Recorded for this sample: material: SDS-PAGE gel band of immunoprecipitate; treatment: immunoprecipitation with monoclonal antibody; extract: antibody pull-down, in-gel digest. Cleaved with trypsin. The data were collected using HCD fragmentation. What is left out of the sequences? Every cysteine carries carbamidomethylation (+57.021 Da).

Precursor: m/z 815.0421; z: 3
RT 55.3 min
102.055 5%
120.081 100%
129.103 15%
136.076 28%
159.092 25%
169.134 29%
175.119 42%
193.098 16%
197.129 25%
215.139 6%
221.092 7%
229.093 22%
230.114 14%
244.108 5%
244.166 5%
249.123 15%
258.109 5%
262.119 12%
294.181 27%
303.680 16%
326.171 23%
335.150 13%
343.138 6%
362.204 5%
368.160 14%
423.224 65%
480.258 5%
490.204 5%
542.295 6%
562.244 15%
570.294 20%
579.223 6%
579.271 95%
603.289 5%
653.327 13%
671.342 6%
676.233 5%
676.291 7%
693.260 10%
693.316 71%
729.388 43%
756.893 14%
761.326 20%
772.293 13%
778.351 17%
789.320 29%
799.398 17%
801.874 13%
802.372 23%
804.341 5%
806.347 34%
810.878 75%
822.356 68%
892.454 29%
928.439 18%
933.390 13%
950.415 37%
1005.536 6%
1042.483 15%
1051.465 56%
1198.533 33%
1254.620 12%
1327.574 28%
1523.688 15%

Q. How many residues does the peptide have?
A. The peptide is 20 residues long.

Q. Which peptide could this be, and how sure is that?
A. GYFNNNIPPVEFTQENPFCR - 0.99

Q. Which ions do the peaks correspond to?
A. 102.055 is Imm-E, 120.081 is Imm-F, 136.076 is Imm-Y, 169.134 is PV-CO internal, 175.119 is y(1), 193.098 is a(2), 197.129 is PV internal, 221.092 is b(2), 229.093 is NN internal, 230.114 is TQ internal, 249.123 is FT internal, 258.109 is QE internal, 262.119 is FN internal, 294.181 is PPV internal, 326.171 is PVE internal, 335.150 is y(2), 343.138 is NNN internal, 368.160 is b(3), 423.224 is PPVE internal, 490.204 is FNNN internal, 562.244 is y(4)-NH3, 570.294 is PPVEF internal, 579.223 is b(5)-NH3, 579.271 is y(4), 671.342 is PPVEFT internal, 676.291 is y(5)-NH3, 693.260 is b(6)-NH3, 693.316 is y(5), 801.874 is y(13)-H2O++, 802.372 is y(13)-NH3++, 804.341 is y(6)-H2O, 806.347 is b(7)-NH3, 810.878 is y(13)++, 822.356 is y(6), 933.390 is y(7)-NH3, 950.415 is y(7), 1051.465 is y(8), 1198.533 is y(9), 1327.574 is y(10), 1523.688 is y(12)

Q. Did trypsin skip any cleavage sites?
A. The peptide contains none.

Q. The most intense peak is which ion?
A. That's Imm-F at m/z 120.081, in other words the immonium ion of phenylalanine.

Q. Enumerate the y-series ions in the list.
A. y1, y2, y4, y5, y6, y7, y8, y9, y10, y12 and y13.

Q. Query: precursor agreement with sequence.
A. theoretical_mz=815.0427; error=-0.7 ppm.